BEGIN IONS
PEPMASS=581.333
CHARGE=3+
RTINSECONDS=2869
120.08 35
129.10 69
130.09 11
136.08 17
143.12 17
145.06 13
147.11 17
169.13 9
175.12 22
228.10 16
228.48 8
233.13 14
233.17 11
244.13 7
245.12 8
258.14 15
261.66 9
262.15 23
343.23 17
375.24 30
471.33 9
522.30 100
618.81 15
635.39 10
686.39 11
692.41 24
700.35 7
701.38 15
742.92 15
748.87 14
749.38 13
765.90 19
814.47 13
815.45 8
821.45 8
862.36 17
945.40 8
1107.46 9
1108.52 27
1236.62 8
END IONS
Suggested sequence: SGLLDKWKIDDKPVK
Chance of being right: 0.99
Chemical formula: C80H132N20O23
Monoisotopic mass: 1740.9774 Da
Explained intensity: 29%
Bonds covered: 8 of 14
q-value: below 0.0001
Species: Homo sapiens
Neutral mass: 1740.977 Da
Order not fixed by the main ion series: S1-G2, D5-K8, P13-V14
Ion assignments: 129.10 is y1-18 | 130.09 is y1-17 | 145.06 is b2 | 147.11 is y1 | 258.14 is b3 | 343.23 is y3 | 471.33 is y4 | 686.39 is y11^2 | 701.38 is y6 | 742.92 is y12^2 | 814.47 is y7

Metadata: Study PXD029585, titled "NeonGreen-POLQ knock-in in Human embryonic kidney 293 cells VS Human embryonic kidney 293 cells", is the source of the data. This one is from Homo sapiens. Sample details: strain: HEK-293T; material: nuclear extract; extract: mNeonGreen-Trap immunoprecipitation. The enzyme used for digestion was trypsin. Setup: Orbitrap Exploris 480, HCD.